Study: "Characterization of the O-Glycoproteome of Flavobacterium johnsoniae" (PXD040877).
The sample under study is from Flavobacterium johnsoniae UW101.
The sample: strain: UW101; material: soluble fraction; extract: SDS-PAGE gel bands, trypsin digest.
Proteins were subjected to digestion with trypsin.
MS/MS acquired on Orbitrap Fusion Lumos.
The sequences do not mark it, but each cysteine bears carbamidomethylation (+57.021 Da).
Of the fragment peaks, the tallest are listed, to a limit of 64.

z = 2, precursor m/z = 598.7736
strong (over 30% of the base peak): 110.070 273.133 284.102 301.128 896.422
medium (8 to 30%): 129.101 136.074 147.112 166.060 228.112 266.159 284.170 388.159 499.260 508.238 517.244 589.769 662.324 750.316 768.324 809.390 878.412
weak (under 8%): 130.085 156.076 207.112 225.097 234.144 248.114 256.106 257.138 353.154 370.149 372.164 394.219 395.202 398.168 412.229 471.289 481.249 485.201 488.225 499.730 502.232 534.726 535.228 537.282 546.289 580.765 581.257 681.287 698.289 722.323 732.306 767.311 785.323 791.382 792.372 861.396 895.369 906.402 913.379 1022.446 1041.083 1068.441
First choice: YHSFYSQHK
How sure: almost certain, 99%
Competing matches: none found
PTMs: none
Molecular formula: C56H73N15O15
Error: -7.0 ppm
Explained intensity: 77%
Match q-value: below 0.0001
Protein: Inositol oxygenase (Fjoh_3119, A5FF81)
Neutral mass: 1195.533 Da
Stretches of unproven order: none
Explained peaks: y1 = 147.112, y2 = 284.170, y3 = 412.229, y4 = 499.260, y5 = 662.324, y6 = 809.390, y7 = 896.422, y8(2+) = 517.244, b2 = 301.128, b3 = 388.159, b4 = 535.228, b5 = 698.289, b6 = 785.323, b7 = 913.379, y1-H2O = 129.101, y1-NH3 = 130.085, y2-H2O = 266.159, y3-H2O = 394.219, y3-NH3 = 395.202, y4-H2O = 481.249, y6-H2O = 791.382, y7-H2O = 878.412, y8-H2O(2+) = 508.238, b3-H2O = 370.149, b6-H2O = 767.311, b7-H2O = 895.369, a2 = 273.133, precursor-H2O(2+) = 589.769, int(HS) = 225.097, int(SQH) = 353.154, int(HSF) = 372.164, int(SFY) = 398.168, int(SFYS) = 485.201, imm. H = 110.070, imm. Y = 136.074